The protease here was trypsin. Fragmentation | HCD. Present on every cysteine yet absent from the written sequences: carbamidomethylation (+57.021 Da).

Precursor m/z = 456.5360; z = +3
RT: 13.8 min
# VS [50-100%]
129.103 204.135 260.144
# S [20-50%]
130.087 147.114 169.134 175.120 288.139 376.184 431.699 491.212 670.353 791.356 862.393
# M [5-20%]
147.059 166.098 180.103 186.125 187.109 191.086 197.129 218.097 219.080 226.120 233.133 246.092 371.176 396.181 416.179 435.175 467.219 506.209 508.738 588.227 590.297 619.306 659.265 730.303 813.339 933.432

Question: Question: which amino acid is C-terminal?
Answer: Lysine [K].

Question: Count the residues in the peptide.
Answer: Its length is 13 residues.

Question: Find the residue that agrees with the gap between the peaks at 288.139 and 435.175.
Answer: With a residue mass of 147.035, methionine (M) with oxidation matches the gap of 147.036.

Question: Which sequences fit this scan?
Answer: (carb)-MLM(ox)AAGDKDGDGK (0.90); alternatively (carb)-M(ox)LMAAGDKDGDGK (0.10)
Localization is not certain.

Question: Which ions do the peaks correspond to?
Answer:
147.114	y1 +K
204.135	y2 +G
376.184	y4 +GD
491.212	y5 +D
619.306	y6 +K
791.356	y8 +GD
396.181	y8²⁺
862.393	y9 +A
431.699	y9²⁺
933.432	y10 +A
467.219	y10²⁺
288.139	b2 +(carb)-ML
435.175	b3 +M(ox)
506.209	b4 +A
129.103	y1-H2O
130.087	y1-NH3
186.125	y2-H2O
187.109	y2-NH3
371.176	b3-CH4SO
147.059	a1
260.144	a2
191.086	int. M(ox)A-CO
219.080	int. M(ox)A
416.179	int. GDKD

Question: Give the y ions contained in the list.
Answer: y1, y2, y4, y5, y6, y8, y9 and y10.